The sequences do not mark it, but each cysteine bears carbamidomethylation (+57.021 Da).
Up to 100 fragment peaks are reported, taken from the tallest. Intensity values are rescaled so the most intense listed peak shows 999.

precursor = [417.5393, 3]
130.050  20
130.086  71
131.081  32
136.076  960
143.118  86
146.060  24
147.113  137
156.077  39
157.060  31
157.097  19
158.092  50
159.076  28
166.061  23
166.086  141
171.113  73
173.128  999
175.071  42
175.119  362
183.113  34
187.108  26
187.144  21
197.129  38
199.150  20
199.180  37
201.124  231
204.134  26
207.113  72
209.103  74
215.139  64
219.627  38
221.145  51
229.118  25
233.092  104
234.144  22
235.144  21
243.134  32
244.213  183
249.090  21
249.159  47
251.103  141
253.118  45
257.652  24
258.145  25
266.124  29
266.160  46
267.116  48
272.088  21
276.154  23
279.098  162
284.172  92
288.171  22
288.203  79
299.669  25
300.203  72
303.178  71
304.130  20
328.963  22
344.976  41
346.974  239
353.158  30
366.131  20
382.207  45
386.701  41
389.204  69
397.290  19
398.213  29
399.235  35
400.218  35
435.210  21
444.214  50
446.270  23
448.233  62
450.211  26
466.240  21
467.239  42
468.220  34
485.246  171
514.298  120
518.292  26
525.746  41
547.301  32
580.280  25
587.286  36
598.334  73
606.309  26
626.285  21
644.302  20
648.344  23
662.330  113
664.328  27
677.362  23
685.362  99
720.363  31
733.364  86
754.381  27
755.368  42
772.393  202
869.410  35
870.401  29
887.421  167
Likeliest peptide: SLYDSSLSNHK
Match confidence: 99%
Molecular formula: C53H83N15O20 | Monoisotopic mass: 1249.5939 Da | Precursor mass error: +1.7 ppm | Backbone bonds with an ion: 9 of 10 | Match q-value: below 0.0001 | Protein's organism: Entamoeba histolytica | Neutral mass: 1249.596 Da | Order not shown by the fragments: S1-L2
Marked peaks: y1-NH3 130.086; immonium Y 136.076; y1 147.113; internal SS-H2O 157.060; a2 173.128; internal SS 175.071; b2-H2O 183.113; b2 201.124; internal YD-CO 251.103; y2-H2O 266.160; internal YD 279.098; y2 284.172; y5++ 299.669; internal YDS 366.131; y7++ 386.701; y3 398.213; y8-H2O++ 435.210; y8++ 444.214; y4-H2O 467.239; y4-NH3 468.220; y4 485.246; y9++ 525.746; y5 598.334; y6 685.362; y7-H2O 754.381; y7-NH3 755.368; y7 772.393; y8-H2O 869.410; y8-NH3 870.401; y8 887.421

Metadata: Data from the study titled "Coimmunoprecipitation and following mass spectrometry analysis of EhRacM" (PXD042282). The sample derives from Entamoeba histolytica HM-1:IMSS. Experimental condition: strain: HM-1:IMSS; material: trophozoites; genotype: HA-EhRacM overexpression; treatment: DSP crosslinking; medium: BIS medium; extract: anti-HA co-immunoprecipitation eluate. Enzyme: trypsin. Source instrument: Orbitrap Fusion Lumos.